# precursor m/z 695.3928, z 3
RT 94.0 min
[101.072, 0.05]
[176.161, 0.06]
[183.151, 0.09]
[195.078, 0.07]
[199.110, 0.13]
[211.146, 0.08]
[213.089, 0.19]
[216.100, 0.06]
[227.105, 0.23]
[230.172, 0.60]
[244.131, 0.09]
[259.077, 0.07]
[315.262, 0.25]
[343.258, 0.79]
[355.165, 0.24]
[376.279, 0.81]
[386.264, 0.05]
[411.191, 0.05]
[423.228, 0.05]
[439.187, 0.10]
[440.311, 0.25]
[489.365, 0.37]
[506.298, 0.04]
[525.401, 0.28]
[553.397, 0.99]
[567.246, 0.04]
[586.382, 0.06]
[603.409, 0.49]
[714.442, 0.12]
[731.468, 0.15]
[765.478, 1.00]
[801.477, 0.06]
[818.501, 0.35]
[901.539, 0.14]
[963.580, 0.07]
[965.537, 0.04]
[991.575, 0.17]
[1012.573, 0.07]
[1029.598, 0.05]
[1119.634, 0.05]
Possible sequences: {"[TMT6plex]-LPIPDPEQM[Oxidation]SQNIK[TMT6plex]": 0.99}
Modified residues: a TMT 6/10/11-plex tag on the N-terminus, oxidation on M9 and a TMT 6/10/11-plex tag on K14 | Molecular formula: C86[13C]8H156N20[15N]2O28S | Precursor error: +8.5 ppm | Source protein: Reductive dehalogenase (Dhaf_0713, B8FVZ1) | Location: 160-173 | Taxon: Desulfitobacterium hafniense | Measured neutral mass: 2083.157 Da
Peak assignments: y1 (376.279) | y2 (489.365) | y3 (603.409) | y4 (731.468) | y5 (818.501) | y6 (965.537) | b1 (343.258) | b2 (440.311) | b3 (553.397) | b5 (765.478) | b7 (991.575) | b8 (1119.634) | y3-NH3 (586.382) | y4-NH3 (714.442) | y5-NH3 (801.477) | y6-CH4SO (901.539) | y7-CH4SO (1029.598) | a1 (315.262) | a3 (525.401) | a7 (963.580) | PI-CO internal (183.151) | PE-CO internal (199.110) | PI internal (211.146) | PD internal (213.089) | SQ internal (216.100) | PE internal (227.105) | PEQ internal (355.165) | PIPD internal (423.228) | PDPE internal (439.187) | PDPEQ internal (567.246) | Q immonium (101.072) | intact tag (230.172)

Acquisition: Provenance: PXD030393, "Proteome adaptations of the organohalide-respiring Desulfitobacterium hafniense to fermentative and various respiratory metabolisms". Sampled organism(s): Desulfitobacterium hafniense DCB-2. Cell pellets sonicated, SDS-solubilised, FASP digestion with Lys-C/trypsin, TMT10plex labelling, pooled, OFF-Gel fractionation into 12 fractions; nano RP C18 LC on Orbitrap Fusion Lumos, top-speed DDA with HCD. Conditions of this sample: strain: DCB-2; material: cells; extract: OFF-Gel peptide fraction; fraction: 02. The peptides result from digestion with trypsin. Acquisition details: instrument Orbitrap Fusion Lumos, fragmentation HCD.